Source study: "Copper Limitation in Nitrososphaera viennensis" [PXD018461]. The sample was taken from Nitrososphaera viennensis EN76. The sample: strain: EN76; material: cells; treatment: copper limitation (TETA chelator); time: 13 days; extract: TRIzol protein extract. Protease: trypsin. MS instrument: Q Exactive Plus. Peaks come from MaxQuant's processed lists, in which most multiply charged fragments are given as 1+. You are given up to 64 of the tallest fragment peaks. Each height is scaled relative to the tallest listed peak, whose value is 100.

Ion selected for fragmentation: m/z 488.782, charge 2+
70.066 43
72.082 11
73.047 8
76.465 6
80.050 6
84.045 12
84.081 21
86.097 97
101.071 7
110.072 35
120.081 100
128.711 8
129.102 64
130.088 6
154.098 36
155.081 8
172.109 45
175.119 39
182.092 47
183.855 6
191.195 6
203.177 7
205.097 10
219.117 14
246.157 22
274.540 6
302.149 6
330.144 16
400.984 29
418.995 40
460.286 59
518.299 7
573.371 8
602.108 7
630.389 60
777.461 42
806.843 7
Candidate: QAFGITLAR (0.99)
Modifications: none; Calculated mass: 975.5502 Da; Explained intensity: 59%; Bond coverage: 6 of 8; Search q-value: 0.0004; Organism: Nitrososphaera viennensis; Measured neutral mass: 975.549 Da; Residues whose order the peaks leave open: Q1-A2, T6-L7
Fragment assignments:
- 120.081: imm. F
- 86.097: imm. L/I
- 630.389: y6
- 460.286: y4
- 182.092: b2-H2O
- 172.109: a2
- 777.461: y7
- 175.119: y1
- 246.157: y2
- 330.144: b3-NH3
- 84.045: imm. Q-NH3
- 205.097: int FG
- 573.371: y5
- 101.071: a1